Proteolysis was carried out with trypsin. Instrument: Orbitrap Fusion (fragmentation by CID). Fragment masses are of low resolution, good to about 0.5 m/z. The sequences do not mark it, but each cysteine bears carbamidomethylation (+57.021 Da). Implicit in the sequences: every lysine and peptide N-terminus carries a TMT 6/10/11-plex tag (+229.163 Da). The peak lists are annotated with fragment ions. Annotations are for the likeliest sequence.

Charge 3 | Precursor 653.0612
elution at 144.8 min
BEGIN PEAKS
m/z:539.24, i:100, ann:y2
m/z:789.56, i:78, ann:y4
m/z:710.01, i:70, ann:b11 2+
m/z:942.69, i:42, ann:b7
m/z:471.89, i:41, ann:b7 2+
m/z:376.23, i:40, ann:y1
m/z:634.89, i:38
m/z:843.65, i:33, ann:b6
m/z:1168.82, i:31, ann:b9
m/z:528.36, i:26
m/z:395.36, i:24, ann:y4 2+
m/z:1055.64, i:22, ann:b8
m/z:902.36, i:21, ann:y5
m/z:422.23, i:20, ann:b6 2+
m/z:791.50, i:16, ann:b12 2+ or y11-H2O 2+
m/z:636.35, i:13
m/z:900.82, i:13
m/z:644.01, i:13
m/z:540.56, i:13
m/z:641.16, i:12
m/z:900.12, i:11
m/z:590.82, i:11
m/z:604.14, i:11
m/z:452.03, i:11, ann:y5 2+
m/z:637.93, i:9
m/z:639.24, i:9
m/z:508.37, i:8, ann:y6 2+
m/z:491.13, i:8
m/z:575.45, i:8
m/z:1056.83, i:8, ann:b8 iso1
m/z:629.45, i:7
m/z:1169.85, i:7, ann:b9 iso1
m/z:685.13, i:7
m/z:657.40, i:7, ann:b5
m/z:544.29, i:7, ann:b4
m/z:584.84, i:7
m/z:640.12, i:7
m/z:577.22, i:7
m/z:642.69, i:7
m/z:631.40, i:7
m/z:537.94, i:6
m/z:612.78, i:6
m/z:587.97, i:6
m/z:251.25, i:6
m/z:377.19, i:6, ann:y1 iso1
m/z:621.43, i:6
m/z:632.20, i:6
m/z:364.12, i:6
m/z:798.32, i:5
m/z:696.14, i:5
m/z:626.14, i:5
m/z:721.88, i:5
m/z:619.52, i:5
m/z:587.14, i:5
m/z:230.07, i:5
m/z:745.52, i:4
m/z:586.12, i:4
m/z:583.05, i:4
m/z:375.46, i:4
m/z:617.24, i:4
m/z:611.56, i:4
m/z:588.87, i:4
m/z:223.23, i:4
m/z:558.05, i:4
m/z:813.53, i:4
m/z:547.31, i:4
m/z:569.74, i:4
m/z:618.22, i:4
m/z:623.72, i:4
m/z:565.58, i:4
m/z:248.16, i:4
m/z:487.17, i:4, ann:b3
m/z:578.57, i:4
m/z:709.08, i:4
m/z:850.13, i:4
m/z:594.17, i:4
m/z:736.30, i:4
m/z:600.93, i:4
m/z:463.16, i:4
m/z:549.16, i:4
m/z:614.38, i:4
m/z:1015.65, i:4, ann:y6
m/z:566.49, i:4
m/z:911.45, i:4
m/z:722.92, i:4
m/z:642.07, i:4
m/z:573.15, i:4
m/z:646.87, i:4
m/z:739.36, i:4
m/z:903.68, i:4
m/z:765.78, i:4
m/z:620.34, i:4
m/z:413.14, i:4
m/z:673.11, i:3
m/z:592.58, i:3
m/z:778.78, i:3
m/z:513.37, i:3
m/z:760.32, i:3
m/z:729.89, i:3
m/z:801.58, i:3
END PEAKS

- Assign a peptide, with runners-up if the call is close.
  {"AGEGLWVILHLYK": "99%"}

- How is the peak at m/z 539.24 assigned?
  You are looking at y2 at m/z 539.24, which corresponds to the last 2 residues (YK), charge 1+.

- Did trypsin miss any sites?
  Missed cleavages: none.